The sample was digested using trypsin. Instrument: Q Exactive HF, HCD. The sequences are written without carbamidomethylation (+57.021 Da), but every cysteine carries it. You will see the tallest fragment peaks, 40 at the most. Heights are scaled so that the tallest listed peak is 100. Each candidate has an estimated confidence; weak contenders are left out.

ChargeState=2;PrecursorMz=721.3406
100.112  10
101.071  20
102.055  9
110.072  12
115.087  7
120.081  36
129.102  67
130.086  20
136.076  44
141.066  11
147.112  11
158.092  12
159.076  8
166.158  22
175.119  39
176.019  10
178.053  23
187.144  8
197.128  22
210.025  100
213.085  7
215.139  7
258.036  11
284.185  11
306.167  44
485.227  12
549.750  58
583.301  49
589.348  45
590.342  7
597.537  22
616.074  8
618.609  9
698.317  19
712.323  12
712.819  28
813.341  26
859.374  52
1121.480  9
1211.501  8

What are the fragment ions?
175.119: y1 +R; 583.301: y4 +FNF; 698.317: y5 +D; 813.341: y6 +D; 485.227: y7++ +R; 549.750: y8++ +E; 215.139: b2 +LT; 859.374: b7; 158.092: y1-NH3; 197.128: b2-H2O; 306.167: b5-H2O++; 187.144: a2; 712.323: parent-H2O++; 712.819: parent-NH3++; 102.055: immonium E; 120.081: immonium F

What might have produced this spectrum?
LTEERDDFNFR (secure)

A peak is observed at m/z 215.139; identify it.
m/z 215.139 is due to b2, that is, the first 2 residues (LT), charge 1+.

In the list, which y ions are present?
y1, y4, y5, y6, y7 and y8.